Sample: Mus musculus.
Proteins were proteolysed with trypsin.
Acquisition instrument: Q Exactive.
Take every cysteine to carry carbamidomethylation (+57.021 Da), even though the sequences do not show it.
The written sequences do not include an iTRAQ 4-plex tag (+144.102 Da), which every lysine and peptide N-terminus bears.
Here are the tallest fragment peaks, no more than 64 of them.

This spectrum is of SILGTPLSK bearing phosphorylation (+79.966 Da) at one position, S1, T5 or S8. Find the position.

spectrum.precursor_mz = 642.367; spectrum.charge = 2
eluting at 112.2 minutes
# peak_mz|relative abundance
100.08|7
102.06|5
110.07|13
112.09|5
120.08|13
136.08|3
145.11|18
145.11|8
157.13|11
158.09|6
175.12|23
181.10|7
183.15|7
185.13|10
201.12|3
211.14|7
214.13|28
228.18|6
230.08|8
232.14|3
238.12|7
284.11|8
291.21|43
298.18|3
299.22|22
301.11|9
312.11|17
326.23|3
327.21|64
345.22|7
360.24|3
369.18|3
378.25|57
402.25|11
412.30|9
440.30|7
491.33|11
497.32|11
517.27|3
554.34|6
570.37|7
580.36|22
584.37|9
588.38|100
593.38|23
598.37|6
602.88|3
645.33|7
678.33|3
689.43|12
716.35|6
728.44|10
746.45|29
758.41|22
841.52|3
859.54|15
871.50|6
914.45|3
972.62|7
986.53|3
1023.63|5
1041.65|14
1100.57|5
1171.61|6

With the modification at S1, the peptide reads S[Phospho]ILGTPLSK. b1+ at 312.11, y6+ at 746.45 and y7+ at 859.54 can be explained by S1 but not by T5. For y2+ at 378.25, y4+ at 588.38 and y6+ at 746.45, S1 gives a match and placement on S8 gives none.

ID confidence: 0.99
Assignments: 291.21 = y1+; 378.25 = y2+; 491.33 = y3+; 588.38 = y4+; 689.43 = y5+; 746.45 = y6+; 859.54 = y7+; 972.62 = y8+; 312.11 = b1+; 360.24 = y2-H2O+; 570.37 = y4-H2O+; 728.44 = y6-H2O+; 841.52 = y7-H2O+; 327.21 = b2-H3PO4+; 440.30 = b3-H3PO4+; 497.32 = b4-H3PO4+; 598.37 = b5-H3PO4+; 678.33 = b5-H2O+; 284.11 = a1+; 593.38 = precursor-H3PO4++; 183.15 = PL-CO internal; 201.12 = LS internal; 211.14 = PL internal; 298.18 = PLS internal; 145.11 = tag ion